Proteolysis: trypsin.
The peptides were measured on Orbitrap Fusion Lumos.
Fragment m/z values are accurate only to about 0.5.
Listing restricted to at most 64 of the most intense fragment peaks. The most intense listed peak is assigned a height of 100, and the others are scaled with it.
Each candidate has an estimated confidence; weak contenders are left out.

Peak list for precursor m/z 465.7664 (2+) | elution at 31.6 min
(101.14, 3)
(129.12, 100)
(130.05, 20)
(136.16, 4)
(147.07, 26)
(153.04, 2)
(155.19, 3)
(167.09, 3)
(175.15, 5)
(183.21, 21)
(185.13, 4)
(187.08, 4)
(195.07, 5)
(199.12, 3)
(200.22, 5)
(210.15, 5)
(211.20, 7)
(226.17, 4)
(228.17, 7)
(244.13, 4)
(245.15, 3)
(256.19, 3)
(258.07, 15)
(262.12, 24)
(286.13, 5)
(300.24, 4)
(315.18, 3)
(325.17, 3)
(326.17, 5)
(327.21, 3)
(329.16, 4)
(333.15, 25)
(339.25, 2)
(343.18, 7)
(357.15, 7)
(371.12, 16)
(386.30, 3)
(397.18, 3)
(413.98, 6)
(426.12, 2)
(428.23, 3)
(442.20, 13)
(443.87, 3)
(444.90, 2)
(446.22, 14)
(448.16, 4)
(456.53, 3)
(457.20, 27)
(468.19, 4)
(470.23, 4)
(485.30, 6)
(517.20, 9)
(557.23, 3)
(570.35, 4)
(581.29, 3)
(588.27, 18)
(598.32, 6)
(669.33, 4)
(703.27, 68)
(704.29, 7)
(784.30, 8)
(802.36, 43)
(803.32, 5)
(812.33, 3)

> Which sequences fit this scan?
KVDAALADK
ID confidence: very high, 99%

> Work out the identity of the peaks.
101.14 is a1; 129.12 is y1-H2O; 147.07 is y1; 200.22 is a2; 210.15 is b2-H2O; 211.20 is b2-NH3; 228.17 is b2; 244.13 is y2-H2O; 262.12 is y2; 325.17 is b3-H2O; 326.17 is b3-NH3; 333.15 is y3; 343.18 is b3; 397.18 is b4-NH3; 428.23 is y4-H2O; 446.22 is y4; 468.19 is b5-NH3; 485.30 is b5; 517.20 is y5; 581.29 is b6-NH3; 588.27 is y6; 598.32 is b6; 669.33 is b7; 703.27 is y7; 704.29 is y7 isotope; 784.30 is b8; 802.36 is y8; 803.32 is y8 isotope

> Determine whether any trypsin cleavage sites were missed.
n = 1; after K1.

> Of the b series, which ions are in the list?
b2, b3, b5, b6, b7 and b8.

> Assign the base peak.
The ion y1-H2O accounts for m/z 129.12: the last residue (K), charge 1+ after loss of water.

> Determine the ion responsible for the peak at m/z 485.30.
The peak at m/z 485.30 belongs to b5, i.e. the first 5 residues (KVDAA), charge 1+.